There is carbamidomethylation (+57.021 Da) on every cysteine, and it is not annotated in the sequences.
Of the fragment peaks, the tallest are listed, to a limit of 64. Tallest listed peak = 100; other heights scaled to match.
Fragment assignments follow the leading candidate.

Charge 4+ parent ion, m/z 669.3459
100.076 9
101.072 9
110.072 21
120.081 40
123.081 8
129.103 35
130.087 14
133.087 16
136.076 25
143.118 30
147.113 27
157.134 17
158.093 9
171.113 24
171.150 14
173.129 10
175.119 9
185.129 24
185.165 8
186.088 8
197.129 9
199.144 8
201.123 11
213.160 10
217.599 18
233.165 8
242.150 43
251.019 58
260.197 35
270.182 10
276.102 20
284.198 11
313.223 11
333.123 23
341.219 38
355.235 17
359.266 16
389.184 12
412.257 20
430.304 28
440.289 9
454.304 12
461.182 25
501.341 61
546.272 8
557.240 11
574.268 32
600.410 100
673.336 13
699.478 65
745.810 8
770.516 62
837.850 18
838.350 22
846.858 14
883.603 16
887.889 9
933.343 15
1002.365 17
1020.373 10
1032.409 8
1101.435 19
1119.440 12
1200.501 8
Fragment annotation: 101.072 is immonium Q | 110.072 is immonium H | 120.081 is immonium F | 129.103 is y1-H2O | 130.087 is y1-NH3 | 143.118 is AV-CO internal | 147.113 is y1 | 157.134 is LA-CO internal | 158.093 is a2 | 171.113 is AV internal | 171.150 is VV-CO internal | 185.129 is LA internal | 185.165 is IV-CO internal | 186.088 is b2 | 199.144 is VV internal | 213.160 is IV internal | 242.150 is QI internal | 260.197 is y2 | 270.182 is IVG internal | 276.102 is M[Oxidation]Q internal | 284.198 is VLA internal | 333.123 is b3 | 341.219 is QIV internal | 355.235 is AAVL internal | 359.266 is y3 | 389.184 is M[Oxidation]QI internal | 430.304 is y4 | 461.182 is b4 | 501.341 is y5 | 546.272 is a5 | 557.240 is b5-NH3 | 574.268 is b5 | 600.410 is y6 | 673.336 is b6 | 699.478 is y7 | 770.516 is y8 | 837.850 is b15-H2O 2+ | 838.350 is b15-NH3 2+ | 846.858 is b15 2+ | 883.603 is y9
Sequences that fit:
#1 NAM[Oxidation]QIVGFM[Oxidation]DHEAESVLAVVAAVLK (almost certain)
Modified residues: oxidation on M3 and oxidation on M9; Formula: C117H192N30O37S2; Precursor error: +1.5 ppm; Bond coverage: 15 of 24; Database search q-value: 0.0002; From protein: Unconventional myosin-Ib (MYO1B, O43795); Position in protein: 256-280

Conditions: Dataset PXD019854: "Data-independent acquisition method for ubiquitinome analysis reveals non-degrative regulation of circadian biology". The sample was sourced from Homo sapiens. The study develops a data-independent acquisition workflow for antibody-enriched diGly (ubiquitin remnant) peptides and applies it to TNF signaling and the circadian ubiquitinome in human cell lines. The sample: strain: U2OS; material: cells; treatment: MG132 (proteasome inhibitor); dose: 10 µM; time: 4 h; medium: DMEM with 10% fetal bovine serum; extract: diGly (K-ε-GG) antibody enrichment; fraction: pool P1. Cleaved with trypsin. Mass spectrometer: Q Exactive. Fragmentation method: HCD.